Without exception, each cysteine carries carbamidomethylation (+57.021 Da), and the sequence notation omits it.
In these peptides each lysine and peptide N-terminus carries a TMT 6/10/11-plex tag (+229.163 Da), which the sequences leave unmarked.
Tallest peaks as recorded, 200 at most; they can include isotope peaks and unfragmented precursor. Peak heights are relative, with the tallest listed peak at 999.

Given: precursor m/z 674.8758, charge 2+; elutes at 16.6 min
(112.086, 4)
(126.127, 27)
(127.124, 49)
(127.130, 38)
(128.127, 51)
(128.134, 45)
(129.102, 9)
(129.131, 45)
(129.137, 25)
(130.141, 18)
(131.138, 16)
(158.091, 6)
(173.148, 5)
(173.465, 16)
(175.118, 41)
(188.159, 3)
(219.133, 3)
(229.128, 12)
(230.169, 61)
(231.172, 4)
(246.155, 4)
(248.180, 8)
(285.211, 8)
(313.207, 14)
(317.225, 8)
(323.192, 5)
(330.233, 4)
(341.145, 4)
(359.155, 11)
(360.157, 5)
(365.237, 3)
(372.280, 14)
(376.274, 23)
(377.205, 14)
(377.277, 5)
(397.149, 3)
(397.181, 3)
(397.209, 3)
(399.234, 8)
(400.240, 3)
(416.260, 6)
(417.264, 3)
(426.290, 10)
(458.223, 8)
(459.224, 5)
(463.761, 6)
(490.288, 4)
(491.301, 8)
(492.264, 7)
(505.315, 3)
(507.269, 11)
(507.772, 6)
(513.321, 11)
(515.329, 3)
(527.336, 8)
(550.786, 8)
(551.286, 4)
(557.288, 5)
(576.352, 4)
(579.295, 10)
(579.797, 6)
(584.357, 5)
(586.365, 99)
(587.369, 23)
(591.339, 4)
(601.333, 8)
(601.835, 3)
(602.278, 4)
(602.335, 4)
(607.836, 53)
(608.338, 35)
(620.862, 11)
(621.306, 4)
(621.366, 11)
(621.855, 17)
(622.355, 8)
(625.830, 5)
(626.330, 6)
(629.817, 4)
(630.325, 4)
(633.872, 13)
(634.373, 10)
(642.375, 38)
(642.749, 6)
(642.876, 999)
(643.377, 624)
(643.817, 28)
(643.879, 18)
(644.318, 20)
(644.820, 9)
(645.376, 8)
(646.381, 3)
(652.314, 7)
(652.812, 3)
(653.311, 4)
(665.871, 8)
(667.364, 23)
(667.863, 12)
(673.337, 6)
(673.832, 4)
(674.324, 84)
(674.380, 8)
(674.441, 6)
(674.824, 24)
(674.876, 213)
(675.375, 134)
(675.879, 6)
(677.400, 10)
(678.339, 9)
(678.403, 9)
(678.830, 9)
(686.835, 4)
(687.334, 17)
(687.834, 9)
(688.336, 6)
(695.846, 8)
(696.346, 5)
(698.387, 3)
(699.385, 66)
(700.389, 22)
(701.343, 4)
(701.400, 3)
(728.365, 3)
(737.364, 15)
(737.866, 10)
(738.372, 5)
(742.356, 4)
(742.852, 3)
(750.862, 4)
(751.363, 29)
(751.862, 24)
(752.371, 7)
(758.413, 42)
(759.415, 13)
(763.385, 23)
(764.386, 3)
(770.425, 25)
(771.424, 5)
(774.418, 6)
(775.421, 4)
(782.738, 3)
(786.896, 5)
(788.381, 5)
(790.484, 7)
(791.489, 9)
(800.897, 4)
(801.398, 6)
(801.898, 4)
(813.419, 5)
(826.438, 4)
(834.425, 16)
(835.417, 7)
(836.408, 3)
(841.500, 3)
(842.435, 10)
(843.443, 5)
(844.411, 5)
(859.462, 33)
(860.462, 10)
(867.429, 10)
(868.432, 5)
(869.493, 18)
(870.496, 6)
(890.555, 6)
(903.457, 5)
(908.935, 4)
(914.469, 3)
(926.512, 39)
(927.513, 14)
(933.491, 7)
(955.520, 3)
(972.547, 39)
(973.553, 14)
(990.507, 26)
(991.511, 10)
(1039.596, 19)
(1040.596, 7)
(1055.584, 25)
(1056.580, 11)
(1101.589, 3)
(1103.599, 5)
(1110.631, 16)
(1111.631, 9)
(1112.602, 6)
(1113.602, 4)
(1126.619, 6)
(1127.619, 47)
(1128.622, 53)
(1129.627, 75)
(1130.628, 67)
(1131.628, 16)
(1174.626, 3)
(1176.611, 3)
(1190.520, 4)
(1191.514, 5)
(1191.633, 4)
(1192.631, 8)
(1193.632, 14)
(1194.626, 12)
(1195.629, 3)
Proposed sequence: M(ox)LTGDAVGIAR
Certainty: firm
Lower-ranked matches: none found
Modifications: oxidation on M1
Molecular formula: C54[13C]4H102N15[15N]O18S
Mass error: -0.9 ppm
Intensity explained: 69%
Bond coverage: 9 of 10
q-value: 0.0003
From protein: Plasma membrane ATPase (CTHT_0008510, G0S027)
Observed mass: 1347.737 Da
Stretches of unproven order: G4-D5
Labelled peaks:
y1	175.12
y2	246.16
y4	416.26
y5	515.33
y6	586.37
y8	758.41
y9	859.46
y10	972.55
b1	377.21
b2	490.29
b3	591.34
b5	763.39
b6	834.43
b7	933.49
b8	990.51
b9	1103.60
b10	1174.63
y1-NH3	158.09
y2-NH3	229.13
y4-NH3	399.23
y9-NH3	842.44
y10-NH3	955.52
b2-CH4SO	426.29
b3-CH4SO	527.34
b4-CH4SO	584.36
b5-CH4SO	699.39
b6-CH4SO	770.43
b7-CH4SO	869.49
b8-CH4SO	926.51
b9-CH4SO	1039.60
b10-CH4SO	1110.63
parent-CH4SO++	642.88
parent-H2O++	665.87
parent++	674.88
imm. R-NH3	112.09
whole tag	230.17
reporter ion	126.13
reporter ion	127.12
reporter ion	127.13
reporter ion	128.13
reporter ion	128.13
reporter ion	129.13
reporter ion	129.14
reporter ion	130.14
reporter ion	131.14
whole tag isotope	231.17
y4-NH3 isotope	400.24
y4 isotope	417.26
y6 isotope	587.37
parent-CH4SO++ isotope	643.38
parent-CH4SO++ 2nd isotope	643.88
parent++ isotope	675.38
parent++ 2nd isotope	675.88
b5-CH4SO isotope	700.39
y8 isotope	759.42
b5 isotope	764.39
b6-CH4SO isotope	771.42
y9-NH3 isotope	843.44
y9 isotope	860.46
b7-CH4SO isotope	870.50
b8-CH4SO isotope	927.51
y10 isotope	973.55
b8 isotope	991.51
b9-CH4SO isotope	1040.60
b10-CH4SO isotope	1111.63

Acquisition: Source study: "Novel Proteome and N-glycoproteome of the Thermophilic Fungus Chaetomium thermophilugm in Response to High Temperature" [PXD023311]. The sample material stems from Thermochaetoides thermophila. Sample conditions: strain: CGMCC 3.17990; material: mycelium; medium: CCM medium; time: 3 days growth; temperature: 30, 50 and 55 °C mixed in one TMT set; fraction: 6. Enzymatic digestion was performed using trypsin. Recorded with HCD fragmentation (instrument: Q Exactive Plus).